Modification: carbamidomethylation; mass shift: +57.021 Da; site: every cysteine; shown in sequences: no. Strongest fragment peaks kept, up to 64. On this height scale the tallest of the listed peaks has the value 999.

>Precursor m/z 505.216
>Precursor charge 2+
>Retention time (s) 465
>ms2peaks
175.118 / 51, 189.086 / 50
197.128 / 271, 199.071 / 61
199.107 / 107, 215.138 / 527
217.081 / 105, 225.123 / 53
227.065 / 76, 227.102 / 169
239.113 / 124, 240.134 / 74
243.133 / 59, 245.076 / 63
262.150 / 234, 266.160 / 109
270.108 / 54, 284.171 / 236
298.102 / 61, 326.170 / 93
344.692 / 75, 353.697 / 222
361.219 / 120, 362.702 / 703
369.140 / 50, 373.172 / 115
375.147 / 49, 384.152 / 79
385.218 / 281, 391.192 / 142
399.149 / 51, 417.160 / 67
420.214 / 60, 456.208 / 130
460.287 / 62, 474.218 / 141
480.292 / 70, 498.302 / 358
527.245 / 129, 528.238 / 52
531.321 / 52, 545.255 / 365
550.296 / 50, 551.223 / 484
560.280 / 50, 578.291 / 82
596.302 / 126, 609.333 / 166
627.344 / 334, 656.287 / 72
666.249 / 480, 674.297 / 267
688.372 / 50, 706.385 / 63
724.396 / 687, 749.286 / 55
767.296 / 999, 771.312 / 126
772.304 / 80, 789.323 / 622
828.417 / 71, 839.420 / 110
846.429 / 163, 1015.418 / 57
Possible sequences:
1) EITDCESR, probability 0.99
Matched intensity: 30% | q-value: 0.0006 | Taxon: Saccharomyces cerevisiae | Residues the ladder does not order: E1-I2
Explained peaks:
| m/z | ion |
|---|---|
| 175.118 | y1 |
| 215.138 | a2 |
| 225.123 | b2-18 |
| 243.133 | b2 |
| 262.150 | y2 |
| 326.170 | b3-18 |
| 375.147 | y6-18^2 |
| 384.152 | y6^2 |
| 391.192 | y3 |
| 551.223 | y4 |
| 666.249 | y5 |
| 749.286 | y6-18 |
| 767.296 | y6 |

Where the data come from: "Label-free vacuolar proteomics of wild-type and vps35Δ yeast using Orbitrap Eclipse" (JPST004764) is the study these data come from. The biological source of the sample is Saccharomyces cerevisiae. Sample details: strain: BY4741; material: isolated vacuoles; genotype: vps35 deletion; time: stationary phase. Digestion was done with trypsin. Precursors were fragmented using HCD; instrument: Orbitrap Eclipse.